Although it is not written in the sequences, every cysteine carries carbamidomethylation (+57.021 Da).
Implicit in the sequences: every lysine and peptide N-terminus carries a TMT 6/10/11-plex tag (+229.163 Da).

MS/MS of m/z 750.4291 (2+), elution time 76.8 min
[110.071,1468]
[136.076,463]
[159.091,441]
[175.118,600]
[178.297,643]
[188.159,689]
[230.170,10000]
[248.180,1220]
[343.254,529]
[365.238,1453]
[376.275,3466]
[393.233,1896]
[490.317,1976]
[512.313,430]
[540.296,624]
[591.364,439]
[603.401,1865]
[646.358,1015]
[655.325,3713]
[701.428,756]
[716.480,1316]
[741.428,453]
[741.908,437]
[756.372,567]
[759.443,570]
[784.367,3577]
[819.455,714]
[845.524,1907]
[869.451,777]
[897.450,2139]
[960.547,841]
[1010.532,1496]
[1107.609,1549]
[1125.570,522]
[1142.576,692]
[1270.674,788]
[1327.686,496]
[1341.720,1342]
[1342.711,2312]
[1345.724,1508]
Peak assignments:
376.275 y1 +K
490.317 y2 +N
603.401 y3 +L
716.480 y4 +I
845.524 y5 +E
960.547 y6 +D
1107.609 y7 +F
393.233 b1 +Y
540.296 b2 +F
655.325 b3 +D
784.367 b4 +E
897.450 b5 +I
1010.532 b6 +L
365.238 a1
512.313 a2
756.372 a4
869.451 a5
741.428 precursor-H2O^2
741.908 precursor-NH3^2
136.076 imm(Y)
230.170 tag ion
Shortlist:
#1 YFDEILNK	0.99
Modified residues: only the fixed ones; Theoretical neutral mass: 1498.8437 Da; Intensity explained: 71%

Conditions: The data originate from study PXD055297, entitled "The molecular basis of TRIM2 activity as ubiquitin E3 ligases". Organisms in this study: Homo sapiens and Mus musculus. Experimental condition: method: TMT isobaric labelling, high pH reversed-phase fractionation, nanoLC-MS/MS DDA; fraction: fraction 3. enzyme=trypsin. Fragmentation = HCD.